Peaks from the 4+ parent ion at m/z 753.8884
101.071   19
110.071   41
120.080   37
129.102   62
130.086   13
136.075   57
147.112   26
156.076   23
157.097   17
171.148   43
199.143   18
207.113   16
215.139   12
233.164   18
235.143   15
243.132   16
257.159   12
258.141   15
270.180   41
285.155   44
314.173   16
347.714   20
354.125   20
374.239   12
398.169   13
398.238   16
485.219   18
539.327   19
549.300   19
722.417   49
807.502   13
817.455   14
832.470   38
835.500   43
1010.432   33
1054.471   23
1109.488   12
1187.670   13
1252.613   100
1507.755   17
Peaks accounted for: y1 +K = 147.11, y3 +VQ = 374.24, y11 = 1187.67, b6 = 722.42, b7 +I = 835.50, y1-H2O = 129.10, y1-NH3 = 130.09, y2-H2O = 257.16, y2-NH3 = 258.14, a7 = 807.50, immonium Q = 101.07, immonium H = 110.07, immonium F = 120.08, immonium Y = 136.08
Peptide: KLEHTLIPDDFTYHDISGLSNEIVQK [0.60]
Neutral mass: 3011.524 Da

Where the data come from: Proteins were subjected to digestion with trypsin. Acquisition was done on Q Exactive. Multiply charged fragments may be listed at their singly charged m/z, since the data were charge-deconvoluted.